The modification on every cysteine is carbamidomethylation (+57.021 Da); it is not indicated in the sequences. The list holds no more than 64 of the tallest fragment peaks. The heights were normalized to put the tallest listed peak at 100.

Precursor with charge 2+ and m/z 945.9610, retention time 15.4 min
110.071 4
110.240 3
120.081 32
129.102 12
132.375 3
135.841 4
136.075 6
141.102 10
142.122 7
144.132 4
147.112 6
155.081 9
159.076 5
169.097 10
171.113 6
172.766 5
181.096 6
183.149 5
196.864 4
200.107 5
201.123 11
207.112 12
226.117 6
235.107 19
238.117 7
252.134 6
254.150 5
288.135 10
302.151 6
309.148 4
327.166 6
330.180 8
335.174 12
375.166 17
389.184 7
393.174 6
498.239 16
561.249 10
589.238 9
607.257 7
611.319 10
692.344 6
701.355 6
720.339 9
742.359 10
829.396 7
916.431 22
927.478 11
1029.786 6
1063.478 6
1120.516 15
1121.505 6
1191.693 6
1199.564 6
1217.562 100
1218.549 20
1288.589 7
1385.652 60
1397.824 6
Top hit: ISFGTPAPGFSSMLYGMK
Estimated probability: 99%
Next best: none in contention
Calculated mass: 1889.9056 Da | Intensity explained: 69% | Backbone bonds with an ion: 13 of 17 | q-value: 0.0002 | Observed mass: 1889.907 Da
Identified fragments: 120.081: imm F; 129.102: y1-18; 136.075: imm Y; 141.102: internal PA-28; 147.112: y1; 155.081: internal PG; 159.076: internal GT; 169.097: internal PA; 201.123: b2; 207.112: internal SF-28; 226.117: internal APG; 235.107: internal SF; 302.151: internal PGF; 327.166: internal GTPA; 330.180: b3-18; 335.174: y3; 389.184: internal PGFS; 393.174: internal SFGT; 498.239: y4; 607.257: internal PGFSSM; 611.319: y5; 742.359: y6; 829.396: y7; 916.431: y8; 1063.478: y9; 1120.516: y10; 1199.564: y11-18; 1217.562: y11; 1288.589: y12; 1385.652: y13

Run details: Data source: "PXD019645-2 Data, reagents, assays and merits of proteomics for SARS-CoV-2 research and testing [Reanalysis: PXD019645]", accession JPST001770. Proteins were proteolysed with trypsin. Tandem mass spectra were obtained on Orbitrap Fusion Lumos.